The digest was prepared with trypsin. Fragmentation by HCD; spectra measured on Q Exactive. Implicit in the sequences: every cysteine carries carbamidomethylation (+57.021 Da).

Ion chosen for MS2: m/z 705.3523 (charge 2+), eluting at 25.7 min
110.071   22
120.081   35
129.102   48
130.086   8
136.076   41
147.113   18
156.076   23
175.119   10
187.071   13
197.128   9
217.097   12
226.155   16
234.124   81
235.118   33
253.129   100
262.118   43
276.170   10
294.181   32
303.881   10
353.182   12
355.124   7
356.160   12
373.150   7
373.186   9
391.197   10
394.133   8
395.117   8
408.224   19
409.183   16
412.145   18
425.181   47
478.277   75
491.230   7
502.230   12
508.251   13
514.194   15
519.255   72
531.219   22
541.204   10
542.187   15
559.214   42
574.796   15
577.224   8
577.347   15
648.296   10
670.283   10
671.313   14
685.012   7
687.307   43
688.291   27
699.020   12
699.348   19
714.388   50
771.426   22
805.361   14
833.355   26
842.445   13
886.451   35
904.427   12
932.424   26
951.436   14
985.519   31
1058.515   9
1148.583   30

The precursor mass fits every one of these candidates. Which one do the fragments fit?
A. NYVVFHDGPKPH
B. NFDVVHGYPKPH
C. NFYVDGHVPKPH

Option C, NFYVDGHVPKPH. b and y ions matched: 4 for A, 7 for B and 13 for C.

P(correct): 99%
Assigned peaks: 110.07 (imm H) | 120.08 (imm F) | 136.08 (imm Y) | 156.08 (y1) | 197.13 (internal-VP) | 226.16 (internal-PK) | 234.12 (a2) | 235.12 (y2-H2O) | 253.13 (y2) | 262.12 (b2) | 409.18 (internal-VDGH) | 425.18 (b3) | 478.28 (y4) | 574.80 (y10^2) | 577.35 (y5) | 771.43 (y7) | 805.36 (a7) | 833.36 (b7) | 886.45 (y8) | 904.43 (a8) | 932.42 (b8) | 985.52 (y9) | 1148.58 (y10)